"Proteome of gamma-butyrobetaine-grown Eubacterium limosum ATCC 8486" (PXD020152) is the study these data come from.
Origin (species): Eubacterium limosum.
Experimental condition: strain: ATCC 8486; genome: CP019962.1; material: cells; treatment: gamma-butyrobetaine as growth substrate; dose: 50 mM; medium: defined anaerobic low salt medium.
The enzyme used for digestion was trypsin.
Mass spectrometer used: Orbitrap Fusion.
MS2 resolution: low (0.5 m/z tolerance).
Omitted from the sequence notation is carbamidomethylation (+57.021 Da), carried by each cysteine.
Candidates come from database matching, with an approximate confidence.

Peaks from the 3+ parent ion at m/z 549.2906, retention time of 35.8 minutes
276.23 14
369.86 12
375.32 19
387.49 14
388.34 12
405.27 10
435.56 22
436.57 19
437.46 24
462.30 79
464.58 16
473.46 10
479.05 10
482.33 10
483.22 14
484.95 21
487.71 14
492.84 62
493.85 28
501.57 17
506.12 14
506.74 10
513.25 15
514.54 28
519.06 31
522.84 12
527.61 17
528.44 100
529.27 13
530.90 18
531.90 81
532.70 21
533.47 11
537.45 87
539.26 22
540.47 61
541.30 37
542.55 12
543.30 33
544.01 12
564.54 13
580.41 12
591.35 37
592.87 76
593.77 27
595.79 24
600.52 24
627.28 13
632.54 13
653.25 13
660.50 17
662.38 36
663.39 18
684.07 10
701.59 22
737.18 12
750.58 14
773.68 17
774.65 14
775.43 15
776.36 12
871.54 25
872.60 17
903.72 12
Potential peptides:
1. AGAAM(ox)VIAGLIAEGETR, probability 90%
Error: -0.3 ppm
Share of listed intensity explained: 34%
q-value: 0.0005
Species: Eubacterium limosum
Observed mass: 1644.850 Da
Stretches of unproven order: A1-A8, G9-L10, T16-R17
Interpreted peaks:
276.23 14 y2
369.86 12 ?
375.32 19 ?
387.49 14 ?
388.34 12 ?
405.27 10 y3
435.56 22 ?
436.57 19 ?
437.46 24 ?
462.30 79 y4
464.58 16 ?
473.46 10 y9(2+)
479.05 10 ?
482.33 10 ?
483.22 14 ?
484.95 21 ?
487.71 14 ?
492.84 62 b11(2+)
493.85 28 ?
501.57 17 ?
506.12 14 ?
506.74 10 ?
513.25 15 ?
514.54 28 ?
519.06 31 ?
522.84 12 ?
527.61 17 ?
528.44 100 b12(2+)
529.27 13 ?
530.90 18 ?
531.90 81 ?
532.70 21 ?
533.47 11 ?
537.45 87 ?
539.26 22 ?
540.47 61 ?
541.30 37 ?
542.55 12 ?
543.30 33 prec-H2O(3+)
544.01 12 ?
564.54 13 ?
580.41 12 ?
591.35 37 y5
592.87 76 b13(2+)
593.77 27 ?
595.79 24 ?
600.52 24 ?
627.28 13 ?
632.54 13 ?
653.25 13 ?
660.50 17 ?
662.38 36 y6
663.39 18 y6 iso1
684.07 10 ?
701.59 22 ?
737.18 12 ?
750.58 14 ?
773.68 17 ?
774.65 14 ?
775.43 15 y7
776.36 12 ?
871.54 25 b10
872.60 17 b10 iso1
903.72 12 ?